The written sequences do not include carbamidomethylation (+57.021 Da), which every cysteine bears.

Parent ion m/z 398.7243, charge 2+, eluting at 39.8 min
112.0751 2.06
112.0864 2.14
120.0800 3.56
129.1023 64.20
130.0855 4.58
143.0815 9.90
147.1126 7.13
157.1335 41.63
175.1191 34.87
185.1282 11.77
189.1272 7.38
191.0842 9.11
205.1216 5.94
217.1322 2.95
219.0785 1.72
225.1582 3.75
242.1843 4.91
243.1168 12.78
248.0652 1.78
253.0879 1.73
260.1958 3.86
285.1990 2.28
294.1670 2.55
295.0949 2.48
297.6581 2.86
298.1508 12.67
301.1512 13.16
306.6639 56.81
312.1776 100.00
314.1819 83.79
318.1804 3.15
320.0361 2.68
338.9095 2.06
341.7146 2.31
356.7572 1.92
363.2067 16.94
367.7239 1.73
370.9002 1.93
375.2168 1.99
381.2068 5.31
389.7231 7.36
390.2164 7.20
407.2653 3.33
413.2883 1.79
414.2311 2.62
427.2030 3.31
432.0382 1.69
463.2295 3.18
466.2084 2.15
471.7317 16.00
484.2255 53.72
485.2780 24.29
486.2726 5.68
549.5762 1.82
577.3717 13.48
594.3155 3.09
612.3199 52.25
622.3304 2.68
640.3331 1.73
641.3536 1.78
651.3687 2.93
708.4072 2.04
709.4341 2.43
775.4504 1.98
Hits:
1. ALKGDHR (99%)
Measured neutral mass: 795.434 Da | Stretches of unproven order: none
Marked peaks: 175.1191: y1, 312.1776: y2, 427.2030: y3, 484.2255: y4, 612.3199: y5, 306.6639: y5++, 363.2067: y6++, 185.1282: b2, 622.3304: b6, 294.1670: y2-H2O, 594.3155: y5-H2O, 297.6581: y5-H2O++, 298.1508: y5-NH3++, 157.1335: a2, 389.7231: precursor-H2O++, 242.1843: int. LK, 301.1512: int. KGD, 414.2311: int. LKGD, 112.0864: immonium R-NH3

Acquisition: Experimental condition: run type: standard. Fragmentation by HCD. These are synthetic peptides, not a digest.